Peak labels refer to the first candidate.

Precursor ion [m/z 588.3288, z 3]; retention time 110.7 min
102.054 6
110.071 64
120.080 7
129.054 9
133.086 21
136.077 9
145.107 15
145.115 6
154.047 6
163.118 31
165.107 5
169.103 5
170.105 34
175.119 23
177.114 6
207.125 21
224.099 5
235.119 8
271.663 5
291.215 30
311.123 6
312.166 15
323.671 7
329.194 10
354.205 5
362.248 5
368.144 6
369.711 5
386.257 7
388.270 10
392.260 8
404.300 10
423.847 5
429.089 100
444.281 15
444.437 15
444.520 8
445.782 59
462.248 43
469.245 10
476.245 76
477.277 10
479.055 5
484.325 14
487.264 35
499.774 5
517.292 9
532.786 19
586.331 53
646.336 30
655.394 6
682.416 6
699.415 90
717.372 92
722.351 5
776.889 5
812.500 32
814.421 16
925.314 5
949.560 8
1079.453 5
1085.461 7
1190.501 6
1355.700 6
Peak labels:
| m/z | ion |
|---|---|
| 175.119 | y1 |
| 329.194 | y3 |
| 487.264 | y5 |
| 586.331 | y6 |
| 699.415 | y7 |
| 812.500 | y8 |
| 949.560 | y9 |
| 517.292 | b3 |
| 646.336 | b4 |
| 717.372 | b5 |
| 814.421 | b6 |
| 476.245 | b7++ |
| 532.786 | b8++ |
| 312.166 | y3-NH3 |
| 207.125 | internal-PH-CO |
| 235.119 | internal-PH |
| 102.054 | imm. E |
| 110.071 | imm. H |
Rank 1: [iTRAQ4plex]-LQMEAPHIIVGTPGR, probability 99%
Precursor error: -2.0 ppm | Explained intensity: 50% | Cleavages seen: 10 of 14 | Source protein: Eukaryotic initiation factor 4A-I (EIF4A1, P60842) | Measured neutral mass: 1761.965 Da | Order not fixed by the main ion series: L1-M3, G11-T12, P13-G14

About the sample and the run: Sample species: Homo sapiens. Peptides were generated by digestion with trypsin. For these measurements the instrument was LTQ Orbitrap Velos.